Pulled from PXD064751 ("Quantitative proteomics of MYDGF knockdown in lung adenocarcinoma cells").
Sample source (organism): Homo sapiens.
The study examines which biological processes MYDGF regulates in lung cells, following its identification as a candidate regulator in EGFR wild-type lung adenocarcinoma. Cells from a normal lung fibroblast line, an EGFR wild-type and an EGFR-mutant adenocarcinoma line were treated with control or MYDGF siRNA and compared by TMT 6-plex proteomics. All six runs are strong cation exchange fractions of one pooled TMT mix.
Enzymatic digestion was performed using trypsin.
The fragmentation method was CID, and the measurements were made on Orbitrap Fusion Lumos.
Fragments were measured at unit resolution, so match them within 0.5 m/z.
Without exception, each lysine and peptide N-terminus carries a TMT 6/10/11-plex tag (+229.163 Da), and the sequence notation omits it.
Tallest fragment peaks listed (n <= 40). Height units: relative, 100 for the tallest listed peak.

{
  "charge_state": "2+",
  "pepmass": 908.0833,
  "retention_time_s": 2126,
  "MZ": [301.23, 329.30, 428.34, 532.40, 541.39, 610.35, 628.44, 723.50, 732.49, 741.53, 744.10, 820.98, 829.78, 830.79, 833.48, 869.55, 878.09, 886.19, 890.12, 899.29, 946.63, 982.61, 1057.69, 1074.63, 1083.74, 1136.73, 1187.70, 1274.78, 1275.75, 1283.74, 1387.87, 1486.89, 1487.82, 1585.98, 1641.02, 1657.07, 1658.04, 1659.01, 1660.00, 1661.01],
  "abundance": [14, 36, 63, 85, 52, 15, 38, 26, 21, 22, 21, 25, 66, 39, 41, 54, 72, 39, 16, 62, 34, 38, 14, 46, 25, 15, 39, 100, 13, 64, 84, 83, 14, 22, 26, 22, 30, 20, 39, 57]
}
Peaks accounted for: 532.40 y2 +KR, 732.49 y4 +AE, 833.48 y5 +T, 946.63 y6 +L, 1074.63 y7 +Q, 1187.70 y8 +L, 1274.78 y9 +S, 1387.87 y10 +I, 1486.89 y11 +V, 744.10 y11++, 329.30 b1 +V, 428.34 b2 +V, 541.39 b3 +I, 628.44 b4 +S, 741.53 b5 +L, 869.55 b6 +Q, 982.61 b7 +L, 1083.74 b8 +T, 1283.74 b10 +AE, 1641.02 b11 +K, 820.98 b11++, 1057.69 y7-NH3, 610.35 b4-H2O, 723.50 b5-H2O, 1136.73 b9-H2O, 301.23 a1, 899.29 prec-H2O++, 1275.75 y9 13C, 1487.82 y11 13C
Call: VVISLQLTAEKR
Probability correct: 99%
Monoisotopic mass: 1814.1395 Da | Mass error: +6.9 ppm | Cleavages seen: 10 of 11 | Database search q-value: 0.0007 | From protein: Peroxiredoxin-6 (PRDX6, P30041) | Protein positions: 163-174 | Observed mass: 1814.152 Da | Residues whose order the peaks leave open: A9-E10